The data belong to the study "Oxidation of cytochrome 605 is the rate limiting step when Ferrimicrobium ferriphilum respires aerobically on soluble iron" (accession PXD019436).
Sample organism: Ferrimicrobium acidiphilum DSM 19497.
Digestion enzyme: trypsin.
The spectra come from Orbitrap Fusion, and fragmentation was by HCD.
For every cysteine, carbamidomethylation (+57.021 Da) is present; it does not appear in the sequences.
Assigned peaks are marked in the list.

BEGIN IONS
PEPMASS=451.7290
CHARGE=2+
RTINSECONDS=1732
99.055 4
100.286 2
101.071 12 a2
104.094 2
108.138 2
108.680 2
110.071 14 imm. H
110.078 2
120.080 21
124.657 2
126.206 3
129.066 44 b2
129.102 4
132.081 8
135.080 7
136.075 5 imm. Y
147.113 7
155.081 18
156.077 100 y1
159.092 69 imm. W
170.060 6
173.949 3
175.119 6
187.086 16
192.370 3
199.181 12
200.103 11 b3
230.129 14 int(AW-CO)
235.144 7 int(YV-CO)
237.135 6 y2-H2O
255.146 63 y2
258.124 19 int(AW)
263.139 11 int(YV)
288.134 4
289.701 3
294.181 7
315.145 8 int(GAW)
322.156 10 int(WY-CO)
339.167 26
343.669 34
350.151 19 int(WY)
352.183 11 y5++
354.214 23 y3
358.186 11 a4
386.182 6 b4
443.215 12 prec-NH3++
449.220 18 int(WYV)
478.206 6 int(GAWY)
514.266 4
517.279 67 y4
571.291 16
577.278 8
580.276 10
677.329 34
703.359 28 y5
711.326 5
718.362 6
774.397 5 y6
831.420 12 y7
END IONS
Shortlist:
- AGAWYVVH, confident, 99%
PTMs: none; Calculated mass: 901.4446 Da; Mass error: -1.3 ppm; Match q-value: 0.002; Source protein: Transcription termination/antitermination protein NusG (nusG, A0A0D8FWQ0); Residues: 79-86; Specificity: one end was not made by the enzyme; Order not fixed by the main ion series: none